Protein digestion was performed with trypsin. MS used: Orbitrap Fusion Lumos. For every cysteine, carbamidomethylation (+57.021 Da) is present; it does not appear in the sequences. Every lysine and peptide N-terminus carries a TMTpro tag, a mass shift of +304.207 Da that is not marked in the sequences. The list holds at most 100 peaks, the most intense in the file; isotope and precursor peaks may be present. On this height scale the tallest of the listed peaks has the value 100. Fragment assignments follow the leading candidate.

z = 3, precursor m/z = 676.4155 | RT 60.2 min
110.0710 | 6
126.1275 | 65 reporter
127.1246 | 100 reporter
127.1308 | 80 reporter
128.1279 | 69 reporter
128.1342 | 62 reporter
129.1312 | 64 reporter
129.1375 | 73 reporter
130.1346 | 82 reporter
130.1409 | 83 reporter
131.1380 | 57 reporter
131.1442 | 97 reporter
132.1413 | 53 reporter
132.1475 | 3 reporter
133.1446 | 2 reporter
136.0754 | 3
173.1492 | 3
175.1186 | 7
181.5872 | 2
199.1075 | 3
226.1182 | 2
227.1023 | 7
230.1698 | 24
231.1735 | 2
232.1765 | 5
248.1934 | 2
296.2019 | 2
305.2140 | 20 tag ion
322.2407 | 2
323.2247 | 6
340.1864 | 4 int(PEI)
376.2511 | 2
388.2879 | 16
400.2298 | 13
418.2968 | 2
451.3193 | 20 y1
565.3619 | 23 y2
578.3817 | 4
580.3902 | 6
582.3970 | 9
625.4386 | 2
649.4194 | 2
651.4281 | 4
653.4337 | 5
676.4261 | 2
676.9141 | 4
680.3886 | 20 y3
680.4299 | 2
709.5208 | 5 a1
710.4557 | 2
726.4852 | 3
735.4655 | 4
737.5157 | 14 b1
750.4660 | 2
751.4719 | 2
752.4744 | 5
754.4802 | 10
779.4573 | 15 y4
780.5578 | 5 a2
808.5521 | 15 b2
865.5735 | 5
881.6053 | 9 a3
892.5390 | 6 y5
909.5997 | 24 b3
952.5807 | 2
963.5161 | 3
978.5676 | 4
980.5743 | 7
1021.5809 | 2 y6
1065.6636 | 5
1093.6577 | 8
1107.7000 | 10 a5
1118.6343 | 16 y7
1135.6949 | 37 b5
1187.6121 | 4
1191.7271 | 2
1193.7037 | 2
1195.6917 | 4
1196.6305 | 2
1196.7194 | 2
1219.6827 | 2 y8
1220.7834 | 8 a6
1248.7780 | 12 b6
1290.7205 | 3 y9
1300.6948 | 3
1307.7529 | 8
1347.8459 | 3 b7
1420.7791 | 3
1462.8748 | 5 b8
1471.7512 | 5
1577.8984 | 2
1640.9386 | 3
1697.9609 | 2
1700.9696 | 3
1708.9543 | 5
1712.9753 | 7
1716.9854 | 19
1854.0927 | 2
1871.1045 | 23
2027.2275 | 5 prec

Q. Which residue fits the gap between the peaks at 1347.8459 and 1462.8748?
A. The spacing comes out at 115.0289. That corresponds to aspartate (D), residue mass 115.0269.

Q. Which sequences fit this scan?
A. KATPEIVDNK
Estimated confidence: 99%
Not ruled out: nothing close

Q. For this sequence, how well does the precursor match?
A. The mass error is +0.1 ppm, as the calculated m/z is 676.4154.

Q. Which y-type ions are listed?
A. y1, y2, y3, y4, y5, y6, y7, y8 and y9.